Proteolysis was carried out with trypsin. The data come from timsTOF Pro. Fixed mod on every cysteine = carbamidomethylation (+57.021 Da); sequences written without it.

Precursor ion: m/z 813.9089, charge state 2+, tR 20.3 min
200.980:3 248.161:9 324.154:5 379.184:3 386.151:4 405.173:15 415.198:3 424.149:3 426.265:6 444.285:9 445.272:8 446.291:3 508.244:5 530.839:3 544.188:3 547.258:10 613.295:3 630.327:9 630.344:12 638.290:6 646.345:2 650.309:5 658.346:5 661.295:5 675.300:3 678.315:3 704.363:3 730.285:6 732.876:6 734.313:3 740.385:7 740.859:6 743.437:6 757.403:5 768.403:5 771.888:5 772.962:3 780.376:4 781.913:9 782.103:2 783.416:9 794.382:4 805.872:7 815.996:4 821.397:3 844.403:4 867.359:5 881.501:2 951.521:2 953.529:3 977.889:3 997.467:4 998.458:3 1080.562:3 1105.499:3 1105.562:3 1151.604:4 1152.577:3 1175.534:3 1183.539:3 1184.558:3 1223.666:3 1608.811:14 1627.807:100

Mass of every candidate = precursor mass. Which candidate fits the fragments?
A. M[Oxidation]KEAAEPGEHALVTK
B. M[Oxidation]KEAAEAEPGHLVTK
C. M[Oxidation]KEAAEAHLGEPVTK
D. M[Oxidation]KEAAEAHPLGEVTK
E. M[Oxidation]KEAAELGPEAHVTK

Choose C, M[Oxidation]KEAAEAHLGEPVTK. The matched b and y ions number 8 for A, 8 for B, 13 for C, 9 for D and 8 for E.

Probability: 0.99
Fragment matches: 248.161 is y2, 405.173 is b3, 426.265 is y4-H2O, 444.285 is y4, 547.258 is b5, 630.344 is y6, 740.385 is y14++, 740.859 is b14++, 743.437 is y7, 781.913 is prec-CH4SO++, 867.359 is b8-NH3, 951.521 is y9, 997.467 is b9, 1080.562 is y10, 1151.604 is y11, 1183.539 is b11